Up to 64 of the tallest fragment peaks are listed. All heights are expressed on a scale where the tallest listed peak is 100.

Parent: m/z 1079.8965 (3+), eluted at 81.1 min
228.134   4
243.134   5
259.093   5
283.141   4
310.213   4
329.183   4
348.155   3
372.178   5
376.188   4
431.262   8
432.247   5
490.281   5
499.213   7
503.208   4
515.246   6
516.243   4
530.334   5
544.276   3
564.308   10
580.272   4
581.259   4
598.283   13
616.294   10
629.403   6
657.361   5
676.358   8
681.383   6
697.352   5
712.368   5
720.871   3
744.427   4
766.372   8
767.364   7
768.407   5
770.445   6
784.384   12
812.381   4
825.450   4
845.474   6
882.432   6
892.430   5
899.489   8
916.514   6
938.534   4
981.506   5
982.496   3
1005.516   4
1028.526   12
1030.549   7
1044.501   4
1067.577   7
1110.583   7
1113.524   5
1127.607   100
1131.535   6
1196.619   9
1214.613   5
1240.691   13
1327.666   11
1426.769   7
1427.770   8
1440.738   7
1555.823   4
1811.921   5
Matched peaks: b2 = 228.134, int(LE) = 243.134, int(EE) = 259.093, int(PNA) = 283.141, int(PVL) = 310.213, b3 = 329.183, int(PYS) = 348.155, int(LEE) = 372.178, y4 = 431.262, int(PNATD) = 499.213, b5 = 515.246, int(PAPYS) = 516.243, y5 = 530.334, int(PYSPV) = 544.276, y11^2+ = 564.308, b6-H2O = 598.283, b6 = 616.294, y6 = 629.403, int(PYSPVL) = 657.361, int(PVLLEE) = 681.383, y7 = 744.427, b8-H2O = 766.372, b8-NH3 = 767.364, b8 = 784.384, y8 = 845.474, y9 = 916.514, y10 = 1030.549, b10 = 1044.501, y11-NH3 = 1110.583, b11-H2O = 1113.524, y11 = 1127.607, b11 = 1131.535, y12 = 1240.691, b13 = 1327.666, y13 = 1426.769, y13 isotope = 1427.770, b14 = 1440.738, y14 = 1555.823, b17 = 1811.921
Best hit: INTADTPAPYSPVLLEEWLPNATDVVNAVK, 99%
Molecular formula: C147H229N35O47
Calculated mass: 3236.6605 Da
Precursor mass error: +2.2 ppm
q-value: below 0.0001
Observed mass: 3236.668 Da

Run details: Sample species: Maribacter sp. MAR_2009_72. Sample conditions: strain: MAR_2009_72 (DSM 29384); material: cells; medium: HaHa_100V with 0.3 g/L casamino acids; treatment: galactose; dose: 2 g/L; time: harvest at OD600 0.25. The digesting enzyme was trypsin. These are HCD spectra acquired on Q Exactive HF.